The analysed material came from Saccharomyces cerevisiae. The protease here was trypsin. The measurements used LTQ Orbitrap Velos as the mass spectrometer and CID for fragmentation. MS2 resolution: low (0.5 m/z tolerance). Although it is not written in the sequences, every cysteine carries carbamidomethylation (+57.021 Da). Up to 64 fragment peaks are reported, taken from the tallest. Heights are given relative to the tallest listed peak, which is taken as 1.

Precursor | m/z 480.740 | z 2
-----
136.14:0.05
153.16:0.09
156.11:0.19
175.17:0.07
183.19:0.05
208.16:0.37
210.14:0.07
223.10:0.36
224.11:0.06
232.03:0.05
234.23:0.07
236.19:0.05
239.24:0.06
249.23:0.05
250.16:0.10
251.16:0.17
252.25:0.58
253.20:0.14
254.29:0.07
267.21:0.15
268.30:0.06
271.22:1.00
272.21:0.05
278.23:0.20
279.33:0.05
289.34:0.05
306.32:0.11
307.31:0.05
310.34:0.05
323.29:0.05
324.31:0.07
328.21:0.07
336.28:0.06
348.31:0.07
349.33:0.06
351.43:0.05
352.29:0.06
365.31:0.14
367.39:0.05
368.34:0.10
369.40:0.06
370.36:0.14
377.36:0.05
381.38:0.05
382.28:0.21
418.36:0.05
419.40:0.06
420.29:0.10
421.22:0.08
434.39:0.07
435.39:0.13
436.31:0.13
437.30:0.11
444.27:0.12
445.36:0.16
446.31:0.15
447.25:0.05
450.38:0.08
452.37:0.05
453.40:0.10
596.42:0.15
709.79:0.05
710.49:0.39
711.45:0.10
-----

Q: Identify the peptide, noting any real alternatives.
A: SYNIDTNK(+6)
Conf.: high

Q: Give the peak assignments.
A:
153.16  y1
223.10  a2
249.23  y2-H2O
250.16  y2-NH3
251.16  b2
267.21  y2
365.31  b3
368.34  y3
596.42  y5
710.49  y6
711.45  y6 M+1